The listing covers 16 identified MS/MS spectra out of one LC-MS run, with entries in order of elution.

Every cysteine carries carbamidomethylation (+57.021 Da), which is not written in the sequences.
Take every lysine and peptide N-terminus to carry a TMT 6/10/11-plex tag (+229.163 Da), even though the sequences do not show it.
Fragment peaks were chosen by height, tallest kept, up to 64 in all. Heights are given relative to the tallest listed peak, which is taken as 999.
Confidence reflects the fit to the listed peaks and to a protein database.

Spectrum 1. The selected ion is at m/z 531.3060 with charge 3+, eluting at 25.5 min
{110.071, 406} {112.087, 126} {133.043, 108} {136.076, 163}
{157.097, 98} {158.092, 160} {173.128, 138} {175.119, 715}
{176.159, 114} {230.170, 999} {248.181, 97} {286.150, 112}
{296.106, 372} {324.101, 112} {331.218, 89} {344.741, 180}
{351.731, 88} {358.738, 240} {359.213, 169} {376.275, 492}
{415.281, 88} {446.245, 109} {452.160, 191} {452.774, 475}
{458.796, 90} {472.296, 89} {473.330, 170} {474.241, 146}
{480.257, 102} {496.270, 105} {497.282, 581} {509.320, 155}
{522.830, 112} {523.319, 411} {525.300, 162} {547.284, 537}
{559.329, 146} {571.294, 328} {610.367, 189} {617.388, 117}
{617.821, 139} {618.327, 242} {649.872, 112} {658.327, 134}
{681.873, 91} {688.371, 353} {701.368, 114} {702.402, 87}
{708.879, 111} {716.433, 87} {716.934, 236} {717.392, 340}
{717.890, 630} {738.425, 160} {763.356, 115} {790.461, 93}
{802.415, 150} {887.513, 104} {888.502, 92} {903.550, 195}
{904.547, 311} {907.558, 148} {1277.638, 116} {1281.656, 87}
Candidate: KELSEPSSTR
Est. probability: 0.98
Identified fragments:
112.087	immonium R-NH3
158.092	y1-NH3
175.119	y1
230.170	cleaved tag
358.738	b2 2+
415.281	b3 2+
458.796	b4 2+
523.319	b5 2+
525.300	p-H2O 3+
547.284	y5
649.872	b8-H2O 2+
763.356	y7

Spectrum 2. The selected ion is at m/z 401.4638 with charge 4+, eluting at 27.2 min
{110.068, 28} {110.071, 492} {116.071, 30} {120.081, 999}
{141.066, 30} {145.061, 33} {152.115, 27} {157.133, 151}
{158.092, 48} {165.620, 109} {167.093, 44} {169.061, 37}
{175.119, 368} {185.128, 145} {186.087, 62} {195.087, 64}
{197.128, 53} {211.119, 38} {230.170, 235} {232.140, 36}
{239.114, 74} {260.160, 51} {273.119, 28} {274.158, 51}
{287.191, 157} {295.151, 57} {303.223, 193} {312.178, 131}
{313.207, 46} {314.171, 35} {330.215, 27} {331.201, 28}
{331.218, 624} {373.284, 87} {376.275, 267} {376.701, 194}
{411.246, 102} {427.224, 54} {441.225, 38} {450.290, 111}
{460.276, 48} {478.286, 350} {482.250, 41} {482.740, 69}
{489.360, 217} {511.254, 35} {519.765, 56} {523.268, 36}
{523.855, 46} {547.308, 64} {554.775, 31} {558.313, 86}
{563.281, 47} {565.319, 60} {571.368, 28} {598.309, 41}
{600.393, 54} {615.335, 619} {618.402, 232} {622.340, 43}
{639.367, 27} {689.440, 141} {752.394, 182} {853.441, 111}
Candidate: TFSGQTHGFVHR
Est. probability: 0.99
Identified fragments:
110.071	immonium H
120.081	immonium F
145.061	int. SG
158.092	y1-NH3
167.093	int. HG-CO
175.119	y1
186.087	int. GQ
195.087	int. HG
211.119	int. TH-CO
230.170	cleaved tag
239.114	int. TH
273.119	int. SGQ
295.151	y2-NH3
303.223	a1
312.178	y2
331.218	b1
376.701	y6 2+
411.246	y3
427.224	y7 2+
441.225	int. HGFV
450.290	a2
460.276	b2-H2O
478.286	b2
482.250	y8-H2O 2+
482.740	y8-NH3 2+
511.254	y9-NH3 2+
519.765	y9 2+
523.268	b8 2+
547.308	b3-H2O
558.313	y4
563.281	y10 2+
565.319	b3
598.309	y5-NH3
615.335	y5
622.340	b4
752.394	y6
853.441	y7

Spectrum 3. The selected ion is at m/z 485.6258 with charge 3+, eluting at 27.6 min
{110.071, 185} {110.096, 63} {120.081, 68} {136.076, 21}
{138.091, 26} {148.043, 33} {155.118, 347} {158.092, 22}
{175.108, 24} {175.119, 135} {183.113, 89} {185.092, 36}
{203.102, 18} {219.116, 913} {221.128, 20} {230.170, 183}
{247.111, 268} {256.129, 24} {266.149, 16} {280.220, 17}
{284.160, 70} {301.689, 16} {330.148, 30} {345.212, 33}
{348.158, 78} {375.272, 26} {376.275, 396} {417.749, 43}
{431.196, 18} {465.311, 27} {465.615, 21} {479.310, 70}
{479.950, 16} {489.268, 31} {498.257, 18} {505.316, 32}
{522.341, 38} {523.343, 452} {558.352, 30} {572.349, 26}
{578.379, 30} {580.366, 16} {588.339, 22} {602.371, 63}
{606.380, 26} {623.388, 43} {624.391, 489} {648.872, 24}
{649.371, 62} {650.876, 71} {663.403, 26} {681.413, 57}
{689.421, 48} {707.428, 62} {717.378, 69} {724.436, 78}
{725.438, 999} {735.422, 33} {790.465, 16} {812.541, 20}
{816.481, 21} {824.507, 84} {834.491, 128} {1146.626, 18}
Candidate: KIQEWHR
Est. probability: 0.90
Identified fragments:
110.071	immonium H
158.092	y1-NH3
175.119	y1
230.170	cleaved tag
479.310	b4 2+
479.950	p-NH3 3+
498.257	y3
572.349	b5 2+

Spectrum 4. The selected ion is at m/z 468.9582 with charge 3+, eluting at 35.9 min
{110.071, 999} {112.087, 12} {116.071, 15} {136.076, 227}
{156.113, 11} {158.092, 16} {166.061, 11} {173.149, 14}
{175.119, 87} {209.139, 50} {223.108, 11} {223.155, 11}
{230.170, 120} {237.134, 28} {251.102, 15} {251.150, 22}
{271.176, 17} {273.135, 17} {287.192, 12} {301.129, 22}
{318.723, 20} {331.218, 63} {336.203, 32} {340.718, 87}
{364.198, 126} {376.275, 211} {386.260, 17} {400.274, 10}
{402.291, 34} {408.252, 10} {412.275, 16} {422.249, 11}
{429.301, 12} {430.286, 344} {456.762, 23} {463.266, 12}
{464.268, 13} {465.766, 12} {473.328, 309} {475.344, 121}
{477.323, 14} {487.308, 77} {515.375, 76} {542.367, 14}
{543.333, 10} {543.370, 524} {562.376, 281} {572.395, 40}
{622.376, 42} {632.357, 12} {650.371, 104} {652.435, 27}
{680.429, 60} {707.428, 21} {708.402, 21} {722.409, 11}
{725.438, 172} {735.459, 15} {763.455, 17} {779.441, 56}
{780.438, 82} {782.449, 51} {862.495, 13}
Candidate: TVIHYSVK
Est. probability: 0.99
Identified fragments:
110.071	immonium H
136.076	immonium Y
223.108	int. YS-CO
223.155	int. IH-CO
230.170	cleaved tag
251.102	int. YS
251.150	int. IH
273.135	int. HY-CO
301.129	int. HY
331.218	b1
340.718	b4 2+
376.275	y1
402.291	a2
412.275	b2-H2O
422.249	b5 2+
430.286	b2
456.762	b6-H2O 2+
465.766	b6 2+
475.344	y2
515.375	a3
543.370	b3
562.376	y3
652.435	a4
680.429	b4
707.428	y4-H2O
725.438	y4
862.495	y5

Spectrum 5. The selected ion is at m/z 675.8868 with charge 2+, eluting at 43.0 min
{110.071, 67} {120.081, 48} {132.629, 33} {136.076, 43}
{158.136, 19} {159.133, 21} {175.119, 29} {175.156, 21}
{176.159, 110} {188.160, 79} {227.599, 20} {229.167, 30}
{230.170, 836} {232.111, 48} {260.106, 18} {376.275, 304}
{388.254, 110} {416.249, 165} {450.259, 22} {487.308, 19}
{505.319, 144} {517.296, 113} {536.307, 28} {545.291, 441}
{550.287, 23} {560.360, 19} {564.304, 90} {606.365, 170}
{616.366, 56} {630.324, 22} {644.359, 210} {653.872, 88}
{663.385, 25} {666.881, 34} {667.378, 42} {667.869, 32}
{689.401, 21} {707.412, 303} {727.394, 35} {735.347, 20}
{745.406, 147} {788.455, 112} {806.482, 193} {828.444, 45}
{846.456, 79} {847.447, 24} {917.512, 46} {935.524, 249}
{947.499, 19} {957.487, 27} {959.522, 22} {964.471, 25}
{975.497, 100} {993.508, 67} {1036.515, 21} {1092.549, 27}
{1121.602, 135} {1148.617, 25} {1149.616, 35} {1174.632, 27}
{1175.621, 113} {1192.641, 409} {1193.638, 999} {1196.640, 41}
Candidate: WEVTTEK
Est. probability: 0.99
Identified fragments:
230.170	cleaved tag
376.275	y1
388.254	a1
416.249	b1
487.308	y2-H2O
505.319	y2
517.296	a2
545.291	b2
606.365	y3
616.366	a3
644.359	b3
666.881	p-H2O 2+
667.378	p-NH3 2+
689.401	y4-H2O
707.412	y4
727.394	b4-H2O
745.406	b4
806.482	y5
828.444	b5-H2O
846.456	b5
917.512	y6-H2O
935.524	y6
947.499	a6
957.487	b6-H2O
975.497	b6

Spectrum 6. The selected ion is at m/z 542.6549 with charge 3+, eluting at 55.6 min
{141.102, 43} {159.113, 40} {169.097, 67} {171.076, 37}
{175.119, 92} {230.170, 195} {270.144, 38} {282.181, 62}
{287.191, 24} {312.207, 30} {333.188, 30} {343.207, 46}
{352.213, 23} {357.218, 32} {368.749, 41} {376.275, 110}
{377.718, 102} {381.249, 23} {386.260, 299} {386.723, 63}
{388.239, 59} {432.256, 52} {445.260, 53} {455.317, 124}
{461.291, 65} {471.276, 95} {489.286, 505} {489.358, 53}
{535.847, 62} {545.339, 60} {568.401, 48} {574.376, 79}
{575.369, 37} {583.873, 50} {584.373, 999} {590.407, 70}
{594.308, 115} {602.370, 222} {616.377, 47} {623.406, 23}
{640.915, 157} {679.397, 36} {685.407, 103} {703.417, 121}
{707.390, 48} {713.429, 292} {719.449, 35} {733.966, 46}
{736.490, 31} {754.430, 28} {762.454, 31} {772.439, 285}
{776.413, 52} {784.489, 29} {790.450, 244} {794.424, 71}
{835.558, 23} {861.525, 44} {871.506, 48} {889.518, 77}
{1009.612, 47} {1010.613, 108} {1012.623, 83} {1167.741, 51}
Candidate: GYSGISLETLK
Est. probability: 0.90
Identified fragments:
230.170	cleaved tag
287.191	b1
376.275	y1
489.358	y2
545.339	y8 2+
590.407	y3
594.308	b4
679.397	a5
707.390	b5
719.449	y4
776.413	b6-H2O
794.424	b6
Further peaks fit a co-eluting peptide: GTTITSVLPKPALVASR [z=4] - y1 175.119, y3 333.188, b2 388.239, y4 432.256, b3 489.286, b4 602.370, y6 616.377, b5 703.417, y7 713.429, b6 790.450, b7 889.518, y9 1167.741

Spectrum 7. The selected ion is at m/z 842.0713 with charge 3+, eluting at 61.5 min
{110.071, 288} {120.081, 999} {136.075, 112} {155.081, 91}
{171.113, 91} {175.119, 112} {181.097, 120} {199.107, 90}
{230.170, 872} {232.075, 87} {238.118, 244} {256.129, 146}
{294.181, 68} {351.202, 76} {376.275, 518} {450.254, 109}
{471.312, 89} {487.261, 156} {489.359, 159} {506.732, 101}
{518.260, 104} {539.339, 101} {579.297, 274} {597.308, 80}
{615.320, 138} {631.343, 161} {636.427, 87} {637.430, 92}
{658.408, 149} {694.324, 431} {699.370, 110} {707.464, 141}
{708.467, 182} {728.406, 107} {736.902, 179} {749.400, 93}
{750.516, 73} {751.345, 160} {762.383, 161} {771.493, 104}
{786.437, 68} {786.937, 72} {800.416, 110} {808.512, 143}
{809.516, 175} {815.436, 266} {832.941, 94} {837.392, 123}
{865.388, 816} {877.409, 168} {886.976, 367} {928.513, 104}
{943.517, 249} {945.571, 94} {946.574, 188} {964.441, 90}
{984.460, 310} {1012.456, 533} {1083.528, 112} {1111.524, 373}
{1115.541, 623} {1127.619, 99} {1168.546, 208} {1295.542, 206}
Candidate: CQLMDSSEDLGMLSIQGPASR
Est. probability: 0.90
Identified fragments:
175.119	y1
230.170	cleaved tag
487.261	y5
518.260	b2
597.308	y6-H2O
615.320	y6
631.343	b3
728.406	y7
762.383	b4
815.436	y8
877.409	b5
928.513	y9
964.441	b6
1295.542	b9

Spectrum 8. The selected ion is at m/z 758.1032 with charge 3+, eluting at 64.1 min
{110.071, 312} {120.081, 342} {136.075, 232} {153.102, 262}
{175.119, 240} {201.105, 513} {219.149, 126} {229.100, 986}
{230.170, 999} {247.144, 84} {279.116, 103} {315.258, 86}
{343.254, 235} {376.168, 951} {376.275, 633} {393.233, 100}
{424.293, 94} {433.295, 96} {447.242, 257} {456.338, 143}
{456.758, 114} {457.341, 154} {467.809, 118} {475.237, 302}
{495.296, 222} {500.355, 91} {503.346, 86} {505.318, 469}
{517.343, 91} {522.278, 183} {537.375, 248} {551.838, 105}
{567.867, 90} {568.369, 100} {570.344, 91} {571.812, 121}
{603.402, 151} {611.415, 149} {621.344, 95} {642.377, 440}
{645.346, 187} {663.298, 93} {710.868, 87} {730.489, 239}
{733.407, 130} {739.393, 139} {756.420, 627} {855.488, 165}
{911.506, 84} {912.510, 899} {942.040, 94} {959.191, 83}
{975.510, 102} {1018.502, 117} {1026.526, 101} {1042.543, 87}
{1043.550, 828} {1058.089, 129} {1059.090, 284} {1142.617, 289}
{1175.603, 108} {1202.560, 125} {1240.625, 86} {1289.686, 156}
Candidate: KIFSVTYSLEELQTR
Est. probability: 0.90
Identified fragments:
120.081	immonium F
136.075	immonium Y
175.119	y1
230.170	cleaved tag
424.293	b3 2+
467.809	b4 2+
517.343	b5 2+
567.867	b6 2+
568.369	b6 2+ M+1
975.510	y8

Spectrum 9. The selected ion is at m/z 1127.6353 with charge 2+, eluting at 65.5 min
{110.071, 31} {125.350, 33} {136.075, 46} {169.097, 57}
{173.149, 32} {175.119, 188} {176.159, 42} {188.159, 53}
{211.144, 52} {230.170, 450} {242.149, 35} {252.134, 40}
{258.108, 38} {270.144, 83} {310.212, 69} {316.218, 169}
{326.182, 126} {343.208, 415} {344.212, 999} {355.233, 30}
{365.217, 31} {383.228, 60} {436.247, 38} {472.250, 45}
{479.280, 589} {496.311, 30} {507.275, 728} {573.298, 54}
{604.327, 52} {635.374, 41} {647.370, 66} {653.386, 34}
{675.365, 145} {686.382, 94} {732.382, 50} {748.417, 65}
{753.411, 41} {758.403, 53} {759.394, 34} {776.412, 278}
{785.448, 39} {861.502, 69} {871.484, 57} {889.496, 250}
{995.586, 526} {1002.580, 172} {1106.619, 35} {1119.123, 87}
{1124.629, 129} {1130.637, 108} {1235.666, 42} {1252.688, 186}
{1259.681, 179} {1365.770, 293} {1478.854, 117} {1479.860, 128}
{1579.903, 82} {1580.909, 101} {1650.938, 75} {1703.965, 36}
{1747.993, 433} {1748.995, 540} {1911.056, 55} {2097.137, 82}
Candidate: NYPATIIQEPLVLTEPAR
Est. probability: 0.99
Identified fragments:
136.075	immonium Y
169.097	int. PA
175.119	y1
211.144	int. PL
230.170	cleaved tag
242.149	int. IQ
252.134	int. PAT-H2O
258.108	int. QE
270.144	int. PAT
310.212	int. PLV
316.218	a1
326.182	y3-NH3
343.208	y3
344.212	b1
355.233	int. IIQ
383.228	int. PATI
472.250	y4
479.280	a2
496.311	int. PATII
507.275	b2
573.298	y5
604.327	b3
647.370	a4
653.386	int. PLVLTE
675.365	b4
686.382	y6
748.417	a5
758.403	b5-H2O
776.412	b5
785.448	y7
861.502	a6
871.484	b6-H2O
889.496	b6
995.586	y9
1002.580	b7
1106.619	y10-H2O
1119.123	p-NH3 2+
1124.629	y10
1130.637	b8
1235.666	y11-NH3
1252.688	y11
1259.681	b9
1365.770	y12
1478.854	y13
1479.860	y13 M+1
1579.903	y14
1580.909	y14 M+1
1650.938	y15
1747.993	y16
1748.995	y16 M+1
1911.056	y17

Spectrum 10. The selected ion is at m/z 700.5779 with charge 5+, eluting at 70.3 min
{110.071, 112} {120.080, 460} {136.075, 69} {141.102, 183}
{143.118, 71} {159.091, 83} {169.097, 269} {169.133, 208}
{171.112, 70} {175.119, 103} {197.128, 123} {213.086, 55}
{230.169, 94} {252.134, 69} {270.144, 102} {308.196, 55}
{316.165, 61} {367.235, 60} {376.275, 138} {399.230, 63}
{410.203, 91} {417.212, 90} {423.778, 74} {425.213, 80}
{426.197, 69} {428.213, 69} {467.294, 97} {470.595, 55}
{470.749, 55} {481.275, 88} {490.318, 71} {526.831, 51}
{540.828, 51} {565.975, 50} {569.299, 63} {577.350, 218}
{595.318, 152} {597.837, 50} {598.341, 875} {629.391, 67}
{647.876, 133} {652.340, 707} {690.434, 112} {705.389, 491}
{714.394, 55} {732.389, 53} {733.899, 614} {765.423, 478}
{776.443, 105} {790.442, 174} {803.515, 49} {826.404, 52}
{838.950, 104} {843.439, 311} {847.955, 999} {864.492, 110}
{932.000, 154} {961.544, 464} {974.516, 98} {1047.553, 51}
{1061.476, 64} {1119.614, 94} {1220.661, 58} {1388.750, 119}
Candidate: RPIHLSFDVDGLDPAFTPATGTPVLGGLSYR
Est. probability: 0.99
Identified fragments:
110.071	immonium H
120.080	immonium F
136.075	immonium Y
141.102	int. PA-CO
143.118	int. GL-CO
169.097	int. PA
169.133	int. PV-CO
171.112	int. GL
175.119	y1
197.128	int. PV
213.086	int. DP
230.169	cleaved tag
252.134	int. TPA-H2O
270.144	int. TPA
316.165	int. PAF
367.235	b4 2+
399.230	b8 3+
417.212	int. PAFT
423.778	b5 2+
425.213	y3
428.213	int. PATGT
467.294	b6 2+
470.595	b10 3+
481.275	y9 2+
540.828	b7 2+
595.318	y5
598.341	b8 2+
647.876	b9 2+
652.340	y6
705.389	b10 2+
733.899	b11 2+
765.423	y7
790.442	b12 2+
838.950	b13-H2O 2+
847.955	b13 2+
864.492	y8
932.000	b15 2+
961.544	y9
1047.553	b17-NH3 2+
1119.614	y11
1220.661	y12
1388.750	y14

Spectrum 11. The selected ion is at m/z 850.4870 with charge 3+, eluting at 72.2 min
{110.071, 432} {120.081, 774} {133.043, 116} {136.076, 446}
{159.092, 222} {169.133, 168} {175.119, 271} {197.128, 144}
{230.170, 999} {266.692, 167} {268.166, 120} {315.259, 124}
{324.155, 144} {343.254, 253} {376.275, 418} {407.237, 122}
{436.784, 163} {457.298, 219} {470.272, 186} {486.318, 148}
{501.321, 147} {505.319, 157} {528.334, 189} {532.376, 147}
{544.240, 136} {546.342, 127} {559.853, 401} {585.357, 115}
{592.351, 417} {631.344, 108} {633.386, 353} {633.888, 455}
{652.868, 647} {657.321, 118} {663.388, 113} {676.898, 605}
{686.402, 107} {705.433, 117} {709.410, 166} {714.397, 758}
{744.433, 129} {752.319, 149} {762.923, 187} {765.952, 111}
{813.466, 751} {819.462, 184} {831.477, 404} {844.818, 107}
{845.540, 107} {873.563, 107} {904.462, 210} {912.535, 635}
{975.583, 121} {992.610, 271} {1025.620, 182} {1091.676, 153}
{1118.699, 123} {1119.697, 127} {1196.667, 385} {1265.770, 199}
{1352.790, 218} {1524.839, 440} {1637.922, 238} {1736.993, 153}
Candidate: LNAGEVVIGDGGFVFALEKR
Est. probability: 0.99
Identified fragments:
120.081	immonium F
175.119	y1
230.170	cleaved tag
266.692	y2 2+
315.259	a1
343.254	b1
457.298	b2
528.334	b3
532.376	y2
546.342	y7 2+
585.357	b4
676.898	y10 2+
686.402	a5
714.397	b5
762.923	y12 2+
813.466	b6
819.462	y13 2+
844.818	p-NH3 3+
845.540	y5
912.535	b7
975.583	y6-NH3
992.610	y6
1025.620	b8
1091.676	y7
1352.790	y10
1524.839	y12
1637.922	y13
1736.993	y14

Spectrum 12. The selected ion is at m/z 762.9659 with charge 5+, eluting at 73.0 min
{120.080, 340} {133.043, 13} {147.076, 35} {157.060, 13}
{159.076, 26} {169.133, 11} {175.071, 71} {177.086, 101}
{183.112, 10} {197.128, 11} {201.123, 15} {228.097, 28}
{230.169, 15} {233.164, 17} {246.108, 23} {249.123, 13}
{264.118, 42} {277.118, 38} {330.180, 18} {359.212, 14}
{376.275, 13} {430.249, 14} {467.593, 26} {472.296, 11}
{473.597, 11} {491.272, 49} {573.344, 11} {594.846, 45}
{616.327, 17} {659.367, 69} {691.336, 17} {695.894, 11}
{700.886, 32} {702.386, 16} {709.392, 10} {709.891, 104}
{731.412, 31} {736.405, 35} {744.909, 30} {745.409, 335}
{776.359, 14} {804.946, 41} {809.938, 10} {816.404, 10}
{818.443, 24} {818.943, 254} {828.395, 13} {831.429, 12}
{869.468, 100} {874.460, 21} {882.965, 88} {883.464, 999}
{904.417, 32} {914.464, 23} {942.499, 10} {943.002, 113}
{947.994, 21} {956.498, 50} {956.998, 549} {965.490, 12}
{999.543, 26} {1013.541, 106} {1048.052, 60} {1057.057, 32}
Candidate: AEWCQIFDGTDACVTPVLTFEEALHHQHNR
Est. probability: 0.90
Identified fragments:
120.080	immonium F
133.043	immonium C(cam)
230.169	cleaved tag
430.249	b2
616.327	b3
691.336	y5
776.359	b4
816.404	y13 2+
828.395	y6
904.417	b5
914.464	y15 2+
Further peaks fit a co-eluting peptide: ELTEEKETAFEFLSSA [z=3] - y2 177.086, y3 264.118, b2 472.296, b3 573.344, b4 702.386, b5 831.429

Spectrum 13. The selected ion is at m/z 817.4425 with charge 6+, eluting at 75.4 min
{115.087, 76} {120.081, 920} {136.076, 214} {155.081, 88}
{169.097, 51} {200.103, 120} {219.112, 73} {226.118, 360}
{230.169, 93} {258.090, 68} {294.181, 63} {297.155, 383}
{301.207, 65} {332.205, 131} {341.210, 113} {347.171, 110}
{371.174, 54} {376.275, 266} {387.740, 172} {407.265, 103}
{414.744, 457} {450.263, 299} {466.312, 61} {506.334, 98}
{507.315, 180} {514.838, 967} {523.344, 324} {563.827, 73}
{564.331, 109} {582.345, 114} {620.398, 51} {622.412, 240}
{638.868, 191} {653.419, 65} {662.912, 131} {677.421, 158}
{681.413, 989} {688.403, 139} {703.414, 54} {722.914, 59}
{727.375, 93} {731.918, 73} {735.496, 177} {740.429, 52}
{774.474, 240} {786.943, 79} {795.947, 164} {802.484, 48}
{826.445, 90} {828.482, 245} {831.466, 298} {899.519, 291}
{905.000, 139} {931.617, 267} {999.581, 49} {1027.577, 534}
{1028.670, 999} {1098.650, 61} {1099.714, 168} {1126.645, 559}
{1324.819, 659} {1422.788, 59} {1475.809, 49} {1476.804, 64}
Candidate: EKVPGSYGVSQAFPCILGLDLAPHHIYGLPASEYPGLMK
Est. probability: 0.90
Identified fragments:
120.081	immonium F
136.076	immonium Y
230.169	cleaved tag
347.171	int. QAF
371.174	int. PCI
376.275	y1
387.740	y5 2+
507.315	y2
620.398	y3
638.868	b8 2+
677.421	y4
688.403	b9 2+
722.914	b10-H2O 2+
731.918	b10 2+
774.474	y5
786.943	b11-H2O 2+
795.947	b11 2+
831.466	b12 2+
905.000	b13 2+
Further peaks fit a co-eluting peptide: APPSVFAQVPQAPPVLVFK [z=3] - y2 523.344, b4 582.345, y3 622.412, b5 681.413, y4 735.496, b6 828.482, b7 899.519, y6 931.617, b8 1027.577, y7 1028.670, b9 1126.645, y10 1324.819, b12 1422.788

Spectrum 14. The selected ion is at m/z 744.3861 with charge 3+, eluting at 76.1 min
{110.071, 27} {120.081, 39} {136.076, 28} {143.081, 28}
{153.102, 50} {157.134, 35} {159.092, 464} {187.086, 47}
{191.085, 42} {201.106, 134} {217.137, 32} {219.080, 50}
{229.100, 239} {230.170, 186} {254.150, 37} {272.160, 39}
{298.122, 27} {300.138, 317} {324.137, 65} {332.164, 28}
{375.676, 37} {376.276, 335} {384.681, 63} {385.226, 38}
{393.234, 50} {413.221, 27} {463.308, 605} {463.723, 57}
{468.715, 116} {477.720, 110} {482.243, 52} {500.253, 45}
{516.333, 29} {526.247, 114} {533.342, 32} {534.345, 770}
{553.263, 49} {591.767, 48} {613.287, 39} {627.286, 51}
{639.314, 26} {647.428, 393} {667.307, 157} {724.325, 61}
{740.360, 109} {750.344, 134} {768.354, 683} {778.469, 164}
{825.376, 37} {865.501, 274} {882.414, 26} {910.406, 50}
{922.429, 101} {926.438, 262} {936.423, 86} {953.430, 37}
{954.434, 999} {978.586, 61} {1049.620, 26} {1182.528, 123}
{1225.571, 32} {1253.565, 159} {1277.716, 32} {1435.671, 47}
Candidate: YCNTWPMAISMLASK
Est. probability: 0.99
Identified fragments:
136.076	immonium Y
159.092	immonium W
191.085	int. SM-CO
201.106	int. PM-CO
219.080	int. SM
229.100	int. PM
230.170	cleaved tag
254.150	int. AIS-H2O
272.160	int. AIS
300.138	int. PMA
332.164	int. ISM
376.276	y1
393.234	b1
413.221	int. PMAI
463.308	y2
500.253	int. PMAIS
516.333	y3-H2O
534.345	y3
553.263	b2
639.314	a3
647.428	y4
667.307	b3
740.360	a4
750.344	b4-H2O
768.354	b4
778.469	y5
865.501	y6
926.438	a5
936.423	b5-H2O
954.434	b5
978.586	y7
1049.620	y8
1182.528	b7
1225.571	a8
1253.565	b8
1277.716	y10
1435.671	b10-H2O

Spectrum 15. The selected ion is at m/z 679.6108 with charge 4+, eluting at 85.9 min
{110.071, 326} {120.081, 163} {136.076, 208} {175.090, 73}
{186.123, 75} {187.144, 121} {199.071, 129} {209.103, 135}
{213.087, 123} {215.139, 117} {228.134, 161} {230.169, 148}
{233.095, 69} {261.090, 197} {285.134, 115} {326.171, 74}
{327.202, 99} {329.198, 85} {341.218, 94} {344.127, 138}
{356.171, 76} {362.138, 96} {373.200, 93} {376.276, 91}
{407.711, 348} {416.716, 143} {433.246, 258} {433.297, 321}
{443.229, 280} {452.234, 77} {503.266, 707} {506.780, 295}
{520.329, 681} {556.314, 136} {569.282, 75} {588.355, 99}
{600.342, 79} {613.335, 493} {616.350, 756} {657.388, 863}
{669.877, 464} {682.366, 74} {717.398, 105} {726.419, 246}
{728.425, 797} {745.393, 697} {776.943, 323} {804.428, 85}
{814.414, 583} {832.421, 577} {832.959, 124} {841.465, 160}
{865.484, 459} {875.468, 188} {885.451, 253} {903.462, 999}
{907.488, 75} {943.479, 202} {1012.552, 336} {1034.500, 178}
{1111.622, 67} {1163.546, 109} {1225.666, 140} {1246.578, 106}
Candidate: GSELESAMETLINVFHAHSGK
Est. probability: 0.99
Identified fragments:
110.071	immonium H
120.081	immonium F
187.144	int. TL-CO
209.103	int. HA
215.139	int. TL
228.134	int. IN
230.169	cleaved tag
233.095	int. ME-CO
261.090	int. ME
285.134	int. FH
327.202	int. INV
329.198	y4 2+
341.218	int. LIN
344.127	int. MET-H2O
356.171	int. FHA
362.138	int. MET
376.276	y1
433.246	y6 2+
433.297	y2
503.266	b3
506.780	y7 2+
520.329	y3
556.314	y8 2+
588.355	a4
613.335	y9 2+
616.350	b4
657.388	y4
669.877	y10 2+
717.398	a5
726.419	y11 2+
728.425	y5
745.393	b5
776.943	y12 2+
804.428	a6
814.414	b6-H2O
832.421	b6
832.959	y13-NH3 2+
841.465	y13 2+
865.484	y6
875.468	a7
885.451	b7-H2O
903.462	b7
1012.552	y7
1034.500	b8
1111.622	y8
1163.546	b9
1225.666	y9
1246.578	b10-H2O

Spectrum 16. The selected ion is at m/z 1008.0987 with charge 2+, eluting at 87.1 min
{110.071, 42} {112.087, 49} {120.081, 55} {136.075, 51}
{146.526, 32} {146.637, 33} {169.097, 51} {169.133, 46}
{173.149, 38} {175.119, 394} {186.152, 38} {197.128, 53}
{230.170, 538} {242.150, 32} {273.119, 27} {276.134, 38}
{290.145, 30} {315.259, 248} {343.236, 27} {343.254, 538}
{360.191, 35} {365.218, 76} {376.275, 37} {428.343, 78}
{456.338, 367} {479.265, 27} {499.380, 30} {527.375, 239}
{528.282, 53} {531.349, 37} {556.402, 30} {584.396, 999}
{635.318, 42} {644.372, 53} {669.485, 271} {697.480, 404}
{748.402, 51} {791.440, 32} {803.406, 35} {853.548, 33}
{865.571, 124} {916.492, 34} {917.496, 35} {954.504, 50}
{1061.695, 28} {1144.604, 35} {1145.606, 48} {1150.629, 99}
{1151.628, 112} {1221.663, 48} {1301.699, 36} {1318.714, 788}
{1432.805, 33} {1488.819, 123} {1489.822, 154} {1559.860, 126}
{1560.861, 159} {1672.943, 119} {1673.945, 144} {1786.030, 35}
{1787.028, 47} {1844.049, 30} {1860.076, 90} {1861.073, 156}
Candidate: LLAGIPAPVYFGALIDR
Est. probability: 0.99
Identified fragments:
112.087	immonium R-NH3
120.081	immonium F
136.075	immonium Y
169.097	int. PA
169.133	int. PV-CO
175.119	y1
197.128	int. PV
230.170	cleaved tag
242.150	int. LAG
273.119	y2-NH3
276.134	int. FGA
290.145	y2
315.259	a1
343.254	b1
360.191	int. PVY
365.218	int. PAPV
428.343	a2
456.338	b2
499.380	a3
527.375	b3
528.282	int. PAPVY
556.402	a4
584.396	b4
635.318	int. PVYFGA
644.372	y6
669.485	a5
697.480	b5
791.440	y7
865.571	b7
954.504	y8
1061.695	b9
1150.629	y10
1151.628	y10 M+1
1221.663	y11
1301.699	y12-NH3
1318.714	y12
1488.819	y14
1489.822	y14 M+1
1559.860	y15
1560.861	y15 M+1
1672.943	y16
1673.945	y16 M+1

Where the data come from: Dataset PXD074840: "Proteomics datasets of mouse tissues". This sample is of Mus musculus origin. Sample conditions: strain: C57BL/6N; sex: male and female mixed in TMT set. Protein digestion was performed with trypsin. Instrument used: Orbitrap Exploris 240. Fragmentation used: HCD.